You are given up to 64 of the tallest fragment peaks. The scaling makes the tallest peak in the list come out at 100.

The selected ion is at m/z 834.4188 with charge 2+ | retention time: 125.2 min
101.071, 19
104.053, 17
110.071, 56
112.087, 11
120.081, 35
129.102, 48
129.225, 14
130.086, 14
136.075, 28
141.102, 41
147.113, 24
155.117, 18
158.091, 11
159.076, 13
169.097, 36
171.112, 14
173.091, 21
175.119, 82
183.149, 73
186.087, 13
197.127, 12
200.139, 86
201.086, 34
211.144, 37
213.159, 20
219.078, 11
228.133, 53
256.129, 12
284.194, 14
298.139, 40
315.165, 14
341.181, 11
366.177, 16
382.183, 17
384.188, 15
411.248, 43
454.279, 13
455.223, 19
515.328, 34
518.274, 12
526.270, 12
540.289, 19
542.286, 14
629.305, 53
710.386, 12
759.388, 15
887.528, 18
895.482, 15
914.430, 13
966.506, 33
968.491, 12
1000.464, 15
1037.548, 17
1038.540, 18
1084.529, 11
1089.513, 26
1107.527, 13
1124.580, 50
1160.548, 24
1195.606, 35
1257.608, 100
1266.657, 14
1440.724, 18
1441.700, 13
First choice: AEPLPASQDEDGLVAR
Chance of being right: 0.99
Not ruled out: none close
PTMs: none
Theoretical neutral mass: 1666.8162 Da
Share of listed intensity explained: 30%
Species: Bordetella bronchiseptica
Precursor neutral mass: 1666.823 Da
Residues the ladder does not order: A1-E2, S7-D11, G12-A15
Fragment matches: y12+ 1257.608, y1+ 175.119, y12++ 629.305, b3+ 298.139, b2+ 201.086, y5+ 515.328, y10+ 1089.513, y11+ 1160.548, a2+ 173.091, Q immonium 101.071, internal-PASQ 384.188, internal-LVA 284.194, internal-PAS 256.129, y1-NH3+ 158.091, R-NH3 immonium 112.087

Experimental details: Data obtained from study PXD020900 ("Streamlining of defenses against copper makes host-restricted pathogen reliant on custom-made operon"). Sample origin: Bordetella bronchiseptica. The sample: material: cells; medium: Stainer-Scholte medium. The digesting enzyme was trypsin. Acquisition instrument: Q Exactive.